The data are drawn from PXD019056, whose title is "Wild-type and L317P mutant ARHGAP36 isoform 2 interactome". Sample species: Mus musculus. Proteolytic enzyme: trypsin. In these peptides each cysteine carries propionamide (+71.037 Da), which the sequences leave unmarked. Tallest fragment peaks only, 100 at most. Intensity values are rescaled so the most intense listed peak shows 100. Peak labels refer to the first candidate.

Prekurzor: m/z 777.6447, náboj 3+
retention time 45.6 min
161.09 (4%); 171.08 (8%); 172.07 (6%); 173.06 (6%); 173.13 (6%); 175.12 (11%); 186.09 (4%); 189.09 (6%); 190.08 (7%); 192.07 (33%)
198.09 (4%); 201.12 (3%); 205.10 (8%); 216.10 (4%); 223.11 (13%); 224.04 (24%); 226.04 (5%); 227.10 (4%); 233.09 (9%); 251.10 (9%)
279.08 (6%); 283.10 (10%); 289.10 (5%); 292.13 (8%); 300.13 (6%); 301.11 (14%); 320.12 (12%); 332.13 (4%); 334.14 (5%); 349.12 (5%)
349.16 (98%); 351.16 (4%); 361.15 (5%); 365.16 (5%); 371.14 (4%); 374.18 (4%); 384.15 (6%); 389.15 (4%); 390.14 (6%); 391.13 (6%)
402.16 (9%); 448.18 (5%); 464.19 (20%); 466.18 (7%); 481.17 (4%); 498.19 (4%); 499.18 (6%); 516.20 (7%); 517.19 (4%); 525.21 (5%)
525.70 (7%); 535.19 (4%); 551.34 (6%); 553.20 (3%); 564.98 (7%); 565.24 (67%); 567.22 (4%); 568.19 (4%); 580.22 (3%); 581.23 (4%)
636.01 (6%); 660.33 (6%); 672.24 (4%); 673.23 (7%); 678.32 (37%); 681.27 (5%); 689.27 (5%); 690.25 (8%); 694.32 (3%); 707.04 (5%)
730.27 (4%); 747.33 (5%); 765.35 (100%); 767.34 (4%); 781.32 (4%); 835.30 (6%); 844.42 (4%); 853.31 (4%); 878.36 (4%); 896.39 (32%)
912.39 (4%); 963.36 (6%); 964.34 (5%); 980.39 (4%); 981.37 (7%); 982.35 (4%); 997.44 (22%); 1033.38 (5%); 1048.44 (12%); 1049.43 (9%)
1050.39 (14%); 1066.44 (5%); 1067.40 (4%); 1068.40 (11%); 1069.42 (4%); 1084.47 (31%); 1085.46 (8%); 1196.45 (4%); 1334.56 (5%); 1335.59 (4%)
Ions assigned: 765.35 is y(6), 349.16 is y(2), 565.24 is y(4), 678.32 is y(5), 464.19 is y(3), 1050.39 is b(9)-H2O, 301.11 is b(3), 223.11 is int SY-CO, 175.12 is y(1), 1068.40 is b(9), 283.10 is b(3)-H2O, 251.10 is int SY, 233.09 is int SY-H2O, 402.16 is b(4), 690.25 is b(6), 171.08 is int ST-H2O, 292.13 is int YQ, 981.37 is b(8), 466.18 is int CYQ, 516.20 is b(5), 963.36 is b(8)-H2O, 499.18 is b(5)-NH3, 391.13 is int TDC, 384.15 is b(4)-H2O, 189.09 is int ST, 173.13 is int SI-CO, 390.14 is int TNC, 173.06 is b(2), 835.30 is b(7)-H2O, 289.10 is int NC, 964.34 is b(8)-NH3, 448.18 is y(7)-NH3++, 332.13 is y(2)-NH3, 853.31 is b(7), 198.09 is int TN-H2O, 161.09 is int ST-CO, 216.10 is int TN, 374.18 is y(6)-H2O++, 912.39 is y(7), 672.24 is b(6)-H2O, 186.09 is int GQ, 498.19 is b(5)-H2O, 201.12 is int SI, 553.20 is int TNCY, 580.22 is int NCYQ
Likeliest peptide: N[Deamidated]GQTNCYQSYSTM[Oxidation]SITDCR (0.95)
Modifications: deamidation on N1 and oxidation on M13
Theoretical neutral mass: 2329.9249 Da
Precursor error: -5.4 ppm
Matched intensity: 59%
Protein match: Ribonuclease pancreatic (RNASE1, P61823)
Precursor neutral mass: 2329.912 Da